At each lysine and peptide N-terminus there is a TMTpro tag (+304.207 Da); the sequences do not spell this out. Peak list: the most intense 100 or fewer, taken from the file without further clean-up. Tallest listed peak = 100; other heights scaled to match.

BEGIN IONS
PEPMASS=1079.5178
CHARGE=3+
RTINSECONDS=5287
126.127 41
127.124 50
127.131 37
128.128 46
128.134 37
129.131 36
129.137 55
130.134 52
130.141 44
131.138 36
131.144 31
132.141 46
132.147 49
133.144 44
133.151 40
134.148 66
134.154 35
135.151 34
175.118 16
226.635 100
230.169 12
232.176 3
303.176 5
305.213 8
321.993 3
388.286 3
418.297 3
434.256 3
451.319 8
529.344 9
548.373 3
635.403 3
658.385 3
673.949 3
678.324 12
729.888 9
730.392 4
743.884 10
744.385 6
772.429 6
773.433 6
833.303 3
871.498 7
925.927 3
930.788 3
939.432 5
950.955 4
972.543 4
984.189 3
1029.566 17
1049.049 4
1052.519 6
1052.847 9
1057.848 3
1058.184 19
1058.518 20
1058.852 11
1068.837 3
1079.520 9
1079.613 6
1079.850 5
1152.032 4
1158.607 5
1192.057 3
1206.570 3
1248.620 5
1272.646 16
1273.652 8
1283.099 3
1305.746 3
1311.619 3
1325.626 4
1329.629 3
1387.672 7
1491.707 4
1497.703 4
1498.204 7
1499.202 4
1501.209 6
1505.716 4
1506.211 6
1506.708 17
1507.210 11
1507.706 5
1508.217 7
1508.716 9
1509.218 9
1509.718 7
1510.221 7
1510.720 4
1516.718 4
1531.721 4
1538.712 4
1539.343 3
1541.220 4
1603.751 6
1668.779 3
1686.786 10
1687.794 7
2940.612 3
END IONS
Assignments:
- reporter ion, 126.127
- reporter ion, 127.124
- reporter ion, 127.131
- reporter ion, 128.128
- reporter ion, 128.134
- reporter ion, 129.131
- reporter ion, 129.137
- reporter ion, 130.134
- reporter ion, 130.141
- reporter ion, 131.138
- reporter ion, 131.144
- reporter ion, 132.141
- reporter ion, 132.147
- reporter ion, 133.144
- reporter ion, 133.151
- reporter ion, 134.148
- reporter ion, 134.154
- reporter ion, 135.151
- y1, 175.118
- y2, 303.176
- intact tag, 305.213
- b1, 434.256
- y4, 529.344
- y5, 658.385
- b3, 678.324
- b7++, 743.884
- b7++ M+1, 744.385
- y6, 772.429
- y7, 871.498
- b5, 939.432
- y8, 972.543
- y9, 1029.566
- parent-CH4SO+++, 1058.184
- parent-CH4SO+++ M+1, 1058.518
- parent-CH4SO+++ M+2, 1058.852
- parent+++, 1079.520
- parent+++ M+1, 1079.850
- y10, 1158.607
- y18++, 1206.570
- y11, 1272.646
- y11 M+1, 1273.652
- y12, 1387.672
- y13, 1516.718
- b21++, 1531.721
- y14, 1603.751
- y15-CH4SO, 1686.786
- y15-CH4SO M+1, 1687.794
Potential peptides:
  EEDFNKDM[Oxidation]SEDNEGTVNELLQR	high, 99%
Molecular formula: C122[13C]14H216N32[15N]4O52S
Monoisotopic mass: 3235.5436 Da
Precursor error: -3.7 ppm
Bonds covered: 18 of 21
Species: Mus musculus
Order not fixed by the main ion series: E2-D3, K6-D7

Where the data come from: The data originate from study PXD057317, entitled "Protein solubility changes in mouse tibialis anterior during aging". The specimen is from Mus musculus. Conditions of this sample: material: tibialis anterior muscle; fraction: 30. Proteins were proteolysed with trypsin. Instrument = Orbitrap Exploris 480; fragmentation = HCD.